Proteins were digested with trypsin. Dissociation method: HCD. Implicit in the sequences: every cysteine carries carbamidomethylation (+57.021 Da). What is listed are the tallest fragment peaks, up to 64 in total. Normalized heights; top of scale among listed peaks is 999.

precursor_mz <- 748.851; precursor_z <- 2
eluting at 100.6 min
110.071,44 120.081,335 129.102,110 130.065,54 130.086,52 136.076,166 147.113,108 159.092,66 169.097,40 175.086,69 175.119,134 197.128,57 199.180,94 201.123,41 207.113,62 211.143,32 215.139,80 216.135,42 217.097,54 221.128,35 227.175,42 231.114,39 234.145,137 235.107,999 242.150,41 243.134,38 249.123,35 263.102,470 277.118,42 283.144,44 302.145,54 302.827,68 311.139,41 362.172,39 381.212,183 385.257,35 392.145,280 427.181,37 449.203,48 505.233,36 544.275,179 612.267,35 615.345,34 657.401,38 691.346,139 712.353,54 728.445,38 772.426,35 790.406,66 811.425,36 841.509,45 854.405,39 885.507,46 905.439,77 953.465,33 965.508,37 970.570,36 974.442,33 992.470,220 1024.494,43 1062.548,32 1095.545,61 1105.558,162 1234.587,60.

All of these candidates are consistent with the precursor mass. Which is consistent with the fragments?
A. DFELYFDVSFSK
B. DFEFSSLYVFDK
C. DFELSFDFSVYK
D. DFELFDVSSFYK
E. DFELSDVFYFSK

E, sequence DFELSDVFYFSK.

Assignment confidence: 99%
Fragment assignments:
- F immonium, 120.081
- y1-H2O, 129.102
- y1-NH3, 130.086
- Y immonium, 136.076
- y1, 147.113
- internal LS, 201.123
- internal EL-CO, 215.139
- y2-H2O, 216.135
- y2, 234.145
- a2, 235.107
- internal EL, 243.134
- internal FE-CO, 249.123
- b2, 263.102
- internal FE, 277.118
- internal FY-CO, 283.144
- internal FY, 311.139
- internal DVF, 362.172
- y3, 381.212
- b3, 392.145
- internal SDVF, 449.203
- b4, 505.233
- y4, 544.275
- y5, 691.346
- y6, 790.406
- y7, 905.439
- y8, 992.470
- y9, 1105.558
- y10, 1234.587